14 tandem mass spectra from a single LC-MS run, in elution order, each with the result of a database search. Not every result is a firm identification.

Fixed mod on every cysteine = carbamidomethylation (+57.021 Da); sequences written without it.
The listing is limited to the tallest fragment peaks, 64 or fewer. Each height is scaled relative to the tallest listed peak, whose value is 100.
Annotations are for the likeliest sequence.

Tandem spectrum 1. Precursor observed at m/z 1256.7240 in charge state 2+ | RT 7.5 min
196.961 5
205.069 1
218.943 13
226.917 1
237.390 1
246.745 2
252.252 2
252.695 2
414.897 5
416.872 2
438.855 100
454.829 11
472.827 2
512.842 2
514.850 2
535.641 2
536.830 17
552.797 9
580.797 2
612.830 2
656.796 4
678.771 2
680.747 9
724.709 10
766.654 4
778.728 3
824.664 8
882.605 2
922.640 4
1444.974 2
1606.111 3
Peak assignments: none
Shortlist: no reliable match

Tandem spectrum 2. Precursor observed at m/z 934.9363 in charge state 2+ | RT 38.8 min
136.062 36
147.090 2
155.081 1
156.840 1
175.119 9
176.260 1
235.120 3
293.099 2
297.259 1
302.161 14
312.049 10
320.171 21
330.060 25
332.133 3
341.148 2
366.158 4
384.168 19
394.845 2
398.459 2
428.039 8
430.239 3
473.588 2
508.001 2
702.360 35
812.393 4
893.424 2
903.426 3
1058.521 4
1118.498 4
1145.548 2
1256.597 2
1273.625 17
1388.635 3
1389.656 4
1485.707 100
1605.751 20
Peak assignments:
- 155.081: int(PG)
- 175.119: y1
- 235.120: int(HP)
- 320.171: b3-CH4SO
- 366.158: b3-H2O
- 384.168: b3
- 702.360: y6
- 1058.521: y9
- 1145.548: y10
- 1256.597: y11-NH3
- 1273.625: y11
- 1388.635: y12
- 1485.707: y13
- 1605.751: y14-NH3
Shortlist: {"M(ox)VHPDQSEQVPGMIER": "90%"}

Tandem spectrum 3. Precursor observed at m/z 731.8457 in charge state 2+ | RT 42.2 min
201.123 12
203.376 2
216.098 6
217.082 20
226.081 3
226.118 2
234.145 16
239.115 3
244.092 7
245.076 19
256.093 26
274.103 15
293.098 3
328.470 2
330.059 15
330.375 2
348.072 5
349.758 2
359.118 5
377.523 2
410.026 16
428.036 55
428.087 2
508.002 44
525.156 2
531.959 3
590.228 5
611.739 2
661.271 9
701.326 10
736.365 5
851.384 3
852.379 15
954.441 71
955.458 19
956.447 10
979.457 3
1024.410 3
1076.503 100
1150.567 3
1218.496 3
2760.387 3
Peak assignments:
- 256.093: b3-H2O
- 274.103: b3
- 736.365: y6
- 851.384: y7
- 979.457: y8
- 1076.503: y9
Shortlist: {"DASIPQDTVETMR": "90%"}

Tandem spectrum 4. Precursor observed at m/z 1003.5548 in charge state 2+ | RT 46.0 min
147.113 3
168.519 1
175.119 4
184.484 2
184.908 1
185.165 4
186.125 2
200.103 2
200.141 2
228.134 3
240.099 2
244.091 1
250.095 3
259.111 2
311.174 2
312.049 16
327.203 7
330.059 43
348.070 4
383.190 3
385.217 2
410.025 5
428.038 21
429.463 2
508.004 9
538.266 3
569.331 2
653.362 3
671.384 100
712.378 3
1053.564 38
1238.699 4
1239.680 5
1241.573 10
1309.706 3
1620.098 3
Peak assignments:
- 175.119: y1
- 185.165: a2
- 186.125: int(GK)
- 200.103: int(QA)
- 200.141: int(NL-CO)
- 228.134: int(NL)
- 327.203: b3
- 383.190: int(PVAD)
- 385.217: int(QAGK)
- 569.331: b5
- 671.384: y6
- 1053.564: y10
- 1238.699: y12
- 1309.706: y13
Shortlist: {"LVNLEQAGKPVADPASLQR": "90%"}

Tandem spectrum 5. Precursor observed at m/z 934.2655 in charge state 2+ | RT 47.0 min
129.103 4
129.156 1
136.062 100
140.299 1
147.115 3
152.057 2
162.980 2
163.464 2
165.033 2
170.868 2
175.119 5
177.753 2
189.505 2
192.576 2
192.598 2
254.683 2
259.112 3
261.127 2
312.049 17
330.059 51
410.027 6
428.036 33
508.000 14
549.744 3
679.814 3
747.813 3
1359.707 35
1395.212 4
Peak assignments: none
Shortlist: unassigned

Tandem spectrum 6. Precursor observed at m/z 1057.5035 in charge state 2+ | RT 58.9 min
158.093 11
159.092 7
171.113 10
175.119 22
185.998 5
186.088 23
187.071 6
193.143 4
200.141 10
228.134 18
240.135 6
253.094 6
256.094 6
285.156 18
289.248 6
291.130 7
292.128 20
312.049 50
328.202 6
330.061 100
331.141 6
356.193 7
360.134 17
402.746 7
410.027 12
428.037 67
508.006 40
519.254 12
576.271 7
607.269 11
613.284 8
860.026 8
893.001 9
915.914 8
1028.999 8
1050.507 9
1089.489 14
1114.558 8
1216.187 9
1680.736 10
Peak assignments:
- 171.113: b2
- 200.141: a3
- 228.134: b3
- 291.130: y3
- 356.193: b4
- 576.271: b6
- 607.269: y6-NH3
- 1114.558: b13-NH3
Shortlist: {"AVGQGYAGGLASVCAQYGINAS": "60%"}

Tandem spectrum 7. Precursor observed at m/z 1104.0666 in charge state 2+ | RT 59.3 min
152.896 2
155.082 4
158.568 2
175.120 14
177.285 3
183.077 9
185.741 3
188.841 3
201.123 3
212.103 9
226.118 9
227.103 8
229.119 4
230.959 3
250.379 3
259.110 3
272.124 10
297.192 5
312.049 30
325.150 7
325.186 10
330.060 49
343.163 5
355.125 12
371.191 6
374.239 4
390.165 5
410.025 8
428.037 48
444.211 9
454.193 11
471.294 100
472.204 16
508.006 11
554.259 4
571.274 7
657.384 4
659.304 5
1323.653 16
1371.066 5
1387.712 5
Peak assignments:
- 183.077: b2-H2O
- 212.103: int(PGG)
- 272.124: int(DGV)
- 325.186: int(PGGL)
- 343.163: int(ADGV)
- 355.125: b4-H2O
- 371.191: int(DGVV)
- 374.239: y4
- 390.165: int(PEY)
- 444.211: a5
- 454.193: b5-H2O
- 471.294: y5
- 472.204: b5
- 571.274: b6
- 657.384: y7
- 1323.653: y12
Shortlist: {"EADGVVIVTPEYNYSVPGGLK": "90%"}

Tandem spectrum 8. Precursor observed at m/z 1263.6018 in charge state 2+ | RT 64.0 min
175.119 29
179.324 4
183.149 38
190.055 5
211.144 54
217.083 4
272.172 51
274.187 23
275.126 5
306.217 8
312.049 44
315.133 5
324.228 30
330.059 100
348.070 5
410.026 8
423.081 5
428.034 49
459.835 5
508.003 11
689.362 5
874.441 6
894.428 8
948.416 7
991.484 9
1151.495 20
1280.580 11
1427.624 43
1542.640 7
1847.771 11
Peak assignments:
- 175.119: y1
- 183.149: a2
- 211.144: b2
- 306.217: b3-H2O
- 324.228: b3
- 991.484: y9
- 1151.495: y10
- 1427.624: y12
- 1542.640: y13
- 1847.771: y16
Shortlist: {"IPLLQNGTFDFECGSTTNNLER": "90%"}

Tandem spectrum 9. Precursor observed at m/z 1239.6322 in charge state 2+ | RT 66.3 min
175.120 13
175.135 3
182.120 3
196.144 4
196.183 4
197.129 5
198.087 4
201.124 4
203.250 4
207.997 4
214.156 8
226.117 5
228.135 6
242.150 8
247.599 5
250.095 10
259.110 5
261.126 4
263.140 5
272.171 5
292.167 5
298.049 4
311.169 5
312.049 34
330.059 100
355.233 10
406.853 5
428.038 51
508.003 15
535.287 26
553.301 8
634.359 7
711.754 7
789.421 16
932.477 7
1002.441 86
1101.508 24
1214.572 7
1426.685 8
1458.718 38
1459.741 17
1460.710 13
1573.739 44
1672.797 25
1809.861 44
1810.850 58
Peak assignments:
- 197.129: int(VP)
- 201.124: int(TV)
- 214.156: a2
- 228.135: int(IN)
- 242.150: b2
- 355.233: b3
- 553.301: b5-NH3
- 789.421: b7-NH3
- 1002.441: y8
- 1101.508: y9
- 1214.572: y10
- 1458.718: y12
- 1573.739: y13
- 1672.797: y14
- 1809.861: y15
- 1810.850: y15 isotope
Shortlist: {"QLINTVHVDMLIVPLRDEEDE": "90%"}

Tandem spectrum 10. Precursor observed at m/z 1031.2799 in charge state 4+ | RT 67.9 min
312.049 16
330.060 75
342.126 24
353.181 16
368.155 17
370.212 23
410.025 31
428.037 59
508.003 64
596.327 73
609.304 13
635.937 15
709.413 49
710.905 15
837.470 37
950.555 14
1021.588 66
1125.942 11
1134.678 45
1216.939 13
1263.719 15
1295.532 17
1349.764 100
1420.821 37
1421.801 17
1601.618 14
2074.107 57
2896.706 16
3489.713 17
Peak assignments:
- 368.155: b4-H2O
- 370.212: int(QIQ)
- 596.327: y5
- 709.413: y6
- 710.905: y13 2+
- 837.470: y7
- 950.555: y8
- 1021.588: y9
- 1134.678: y10
- 1349.764: y12
- 2074.107: y19
Shortlist: {"QAADTPQIQQLQQQVEQNPEDAQLASQLALQLHQVGR": "90%"}

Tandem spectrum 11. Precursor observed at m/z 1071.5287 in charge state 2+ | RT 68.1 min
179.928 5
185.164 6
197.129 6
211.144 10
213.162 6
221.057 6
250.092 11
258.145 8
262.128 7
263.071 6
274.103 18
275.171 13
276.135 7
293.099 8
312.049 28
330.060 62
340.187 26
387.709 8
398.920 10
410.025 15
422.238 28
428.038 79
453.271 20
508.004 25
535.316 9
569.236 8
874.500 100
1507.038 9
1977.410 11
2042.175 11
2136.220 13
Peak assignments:
- 258.145: y2-NH3
- 274.103: b3
- 275.171: y2
- 340.187: int(PIE)
- 422.238: y3
- 453.271: int(LPIE)
- 535.316: y4
- 874.500: y7
Shortlist: {"SGELDM(ox)TYNQLPIELFQK": "90%"}

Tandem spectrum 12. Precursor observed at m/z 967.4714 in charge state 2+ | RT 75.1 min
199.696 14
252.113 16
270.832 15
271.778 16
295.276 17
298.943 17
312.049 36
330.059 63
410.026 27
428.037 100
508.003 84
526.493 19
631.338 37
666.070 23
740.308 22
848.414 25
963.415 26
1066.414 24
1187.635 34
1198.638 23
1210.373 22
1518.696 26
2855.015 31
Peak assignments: none
Shortlist: no peptide assigned

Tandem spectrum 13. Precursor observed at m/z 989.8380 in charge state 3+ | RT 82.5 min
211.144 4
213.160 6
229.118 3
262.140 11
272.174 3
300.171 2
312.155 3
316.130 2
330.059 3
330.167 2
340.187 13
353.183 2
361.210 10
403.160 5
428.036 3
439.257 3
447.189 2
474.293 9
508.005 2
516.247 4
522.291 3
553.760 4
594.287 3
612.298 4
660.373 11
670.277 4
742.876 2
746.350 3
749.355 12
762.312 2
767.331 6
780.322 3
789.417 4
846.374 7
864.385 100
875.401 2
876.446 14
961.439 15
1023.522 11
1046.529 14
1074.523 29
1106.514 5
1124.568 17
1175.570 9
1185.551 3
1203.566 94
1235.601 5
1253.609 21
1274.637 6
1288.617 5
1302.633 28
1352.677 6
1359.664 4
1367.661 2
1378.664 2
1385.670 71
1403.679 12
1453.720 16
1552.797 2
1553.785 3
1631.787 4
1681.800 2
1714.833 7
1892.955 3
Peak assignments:
- 213.160: b2
- 262.140: y2
- 312.155: int(EVT-H2O)
- 330.167: int(EVT)
- 340.187: int(PLE)
- 353.183: int(PPSA)
- 361.210: y3
- 403.160: int(SEW)
- 439.257: int(PLEV)
- 474.293: y4
- 516.247: int(SEWI)
- 660.373: y5
- 789.417: y6
- 876.446: y7
- 1023.522: y8
- 1046.529: b20 2+
- 1124.568: y9
- 1235.601: y10-H2O
- 1253.609: y10
- 1352.677: y11
- 1453.720: y12
- 1552.797: y13
Shortlist: {"IVPPSASATHDPLEVTVETFSEWIVDK": "95%"}

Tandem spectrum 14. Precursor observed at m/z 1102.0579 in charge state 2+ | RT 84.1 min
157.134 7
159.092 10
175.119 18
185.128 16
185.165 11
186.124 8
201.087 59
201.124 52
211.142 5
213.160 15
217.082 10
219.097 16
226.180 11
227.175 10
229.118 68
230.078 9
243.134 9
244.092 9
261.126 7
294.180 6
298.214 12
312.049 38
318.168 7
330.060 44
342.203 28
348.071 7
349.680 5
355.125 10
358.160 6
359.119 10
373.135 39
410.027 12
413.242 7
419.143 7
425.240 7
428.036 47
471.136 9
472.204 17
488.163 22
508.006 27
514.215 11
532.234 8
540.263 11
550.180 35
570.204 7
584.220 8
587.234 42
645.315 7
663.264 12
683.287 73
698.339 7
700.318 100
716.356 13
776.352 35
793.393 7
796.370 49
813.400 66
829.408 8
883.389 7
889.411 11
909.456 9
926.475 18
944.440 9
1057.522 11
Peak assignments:
- 157.134: int(LA-CO)
- 185.128: int(LA)
- 185.165: int(VL-CO)
- 201.087: y2-H2O
- 201.124: a2
- 213.160: int(VL)
- 217.082: int(SE)
- 219.097: y2
- 227.175: int(LI)
- 229.118: b2
- 230.078: int(DN)
- 244.092: int(NE)
- 298.214: int(ILA)
- 318.168: y3
- 342.203: int(EVL)
- 355.125: int(NEE-H2O)
- 358.160: int(EEV)
- 359.119: int(DNE)
- 373.135: int(NEE)
- 413.242: y4-H2O
- 419.143: int(SESD)
- 472.204: b4
- 488.163: int(DNEE)
- 584.220: b5-NH3
- 683.287: b6-NH3
- 700.318: b6
- 796.370: b7-NH3
- 813.400: b7
- 909.456: b8-NH3
- 926.475: b8
- 1057.522: b9
Shortlist: {"IDNEEVLIMSESDILAIVEA": "60%", "LDDQEVLIMSESDILAIVEA": "30%"}

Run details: Phosphopeptide enrichment by HAMMOC; proteomics LC-MS/MS processed with MaxQuant. The proteins underwent trypsin digestion.